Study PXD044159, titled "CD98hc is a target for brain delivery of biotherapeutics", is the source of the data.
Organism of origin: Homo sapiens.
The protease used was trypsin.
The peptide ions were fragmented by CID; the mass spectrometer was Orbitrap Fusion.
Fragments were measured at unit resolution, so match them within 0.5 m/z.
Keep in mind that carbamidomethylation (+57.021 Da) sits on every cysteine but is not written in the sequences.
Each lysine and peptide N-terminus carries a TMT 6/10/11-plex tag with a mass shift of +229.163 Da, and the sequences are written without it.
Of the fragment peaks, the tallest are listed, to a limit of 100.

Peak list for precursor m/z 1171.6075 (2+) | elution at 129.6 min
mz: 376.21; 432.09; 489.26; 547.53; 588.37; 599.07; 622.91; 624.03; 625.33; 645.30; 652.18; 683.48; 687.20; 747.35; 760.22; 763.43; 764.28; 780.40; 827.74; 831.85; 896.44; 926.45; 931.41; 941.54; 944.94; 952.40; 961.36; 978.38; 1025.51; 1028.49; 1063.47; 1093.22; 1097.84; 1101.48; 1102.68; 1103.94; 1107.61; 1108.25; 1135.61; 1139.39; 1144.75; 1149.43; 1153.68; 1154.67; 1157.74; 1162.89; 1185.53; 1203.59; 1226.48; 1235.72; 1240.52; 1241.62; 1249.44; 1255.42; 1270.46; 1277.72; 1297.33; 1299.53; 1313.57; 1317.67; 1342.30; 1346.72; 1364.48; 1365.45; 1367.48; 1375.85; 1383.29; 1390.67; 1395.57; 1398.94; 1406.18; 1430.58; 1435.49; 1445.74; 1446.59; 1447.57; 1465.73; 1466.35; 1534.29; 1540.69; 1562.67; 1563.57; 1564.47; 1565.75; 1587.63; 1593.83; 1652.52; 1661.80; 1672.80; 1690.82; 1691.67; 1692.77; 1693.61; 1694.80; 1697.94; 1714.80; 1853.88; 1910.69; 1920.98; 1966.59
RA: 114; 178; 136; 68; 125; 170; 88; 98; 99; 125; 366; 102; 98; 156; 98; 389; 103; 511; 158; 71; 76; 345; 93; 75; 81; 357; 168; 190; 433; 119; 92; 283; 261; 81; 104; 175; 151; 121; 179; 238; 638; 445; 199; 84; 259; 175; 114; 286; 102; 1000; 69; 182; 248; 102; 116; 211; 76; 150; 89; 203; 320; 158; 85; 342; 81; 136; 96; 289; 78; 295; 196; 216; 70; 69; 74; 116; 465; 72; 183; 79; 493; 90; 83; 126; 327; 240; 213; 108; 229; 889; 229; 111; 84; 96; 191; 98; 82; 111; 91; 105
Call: TTGYPQTEGLLGDCMLK
Certainty: high, 99%
Modified residues: only the fixed ones | Error: -2.5 ppm | Explained intensity: 34% | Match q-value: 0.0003 | From protein: Endophilin-A3 (SH3GL3, Q99963) | Observed mass: 2341.200 Da | Residues whose order the peaks leave open: T1-T2, G9-L10, G12-D13, C14-L16
Fragment matches:
- 376.21: y1
- 432.09: b2
- 489.26: b3 or y2
- 652.18: b4
- 780.40: y4
- 952.40: y6
- 961.36: b7-NH3
- 978.38: b7
- 1107.61: b8
- 1235.72: y9
- 1277.72: b10
- 1390.67: b11
- 1465.73: y11
- 1562.67: b13
- 1563.57: b13 iso1
- 1593.83: y12
- 1672.80: y13-H2O
- 1690.82: y13
- 1691.67: y13 iso1
- 1694.80: a14
- 1853.88: y14